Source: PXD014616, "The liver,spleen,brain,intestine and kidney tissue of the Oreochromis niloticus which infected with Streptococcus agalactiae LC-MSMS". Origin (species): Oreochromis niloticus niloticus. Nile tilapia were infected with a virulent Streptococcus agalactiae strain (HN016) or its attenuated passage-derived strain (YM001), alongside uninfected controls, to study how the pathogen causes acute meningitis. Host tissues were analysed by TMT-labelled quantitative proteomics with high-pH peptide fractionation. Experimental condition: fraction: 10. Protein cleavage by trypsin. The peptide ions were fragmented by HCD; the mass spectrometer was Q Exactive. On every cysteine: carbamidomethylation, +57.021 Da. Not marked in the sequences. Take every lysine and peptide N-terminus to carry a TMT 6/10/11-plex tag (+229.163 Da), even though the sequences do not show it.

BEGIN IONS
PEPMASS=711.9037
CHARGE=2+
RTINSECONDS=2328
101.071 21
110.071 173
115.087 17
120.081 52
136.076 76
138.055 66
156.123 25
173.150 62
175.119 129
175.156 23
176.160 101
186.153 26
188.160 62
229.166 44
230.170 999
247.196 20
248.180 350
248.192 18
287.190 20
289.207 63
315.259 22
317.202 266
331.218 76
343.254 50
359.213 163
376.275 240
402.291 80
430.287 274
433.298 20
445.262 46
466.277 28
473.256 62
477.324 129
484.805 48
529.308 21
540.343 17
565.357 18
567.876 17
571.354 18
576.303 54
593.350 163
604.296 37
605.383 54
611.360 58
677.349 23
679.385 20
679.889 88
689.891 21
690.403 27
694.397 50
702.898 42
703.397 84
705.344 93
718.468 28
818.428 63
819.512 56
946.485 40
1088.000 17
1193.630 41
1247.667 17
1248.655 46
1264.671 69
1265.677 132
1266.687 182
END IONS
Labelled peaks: {"y_1 +K": 376.275, "y_2 +T": 477.324, "y_3 +Q": 605.383, "y_4 +L": 718.468, "y_5 +T": 819.512, "b_1 +E": 359.213, "b_2 +N": 473.256, "b_3 +M": 604.296, "b_4 +T": 705.344, "b_5 +L": 818.428, "b_6 +Q": 946.485, "a_1": 331.218, "a_2": 445.262, "a_3": 576.303, "a_4": 677.349, "p-H2O++": 702.898, "p-NH3++": 703.397, "imm Q": 101.071, "whole tag": 230.170}
Rank 1: ENMTLQTK - very strong
PTMs: only the fixed ones; Theoretical neutral mass: 1421.7954 Da; Precursor mass error: -1.8 ppm; Matched intensity: 42%; Backbone bonds with an ion: 7 of 7; Species: Oreochromis niloticus; Observed mass: 1421.793 Da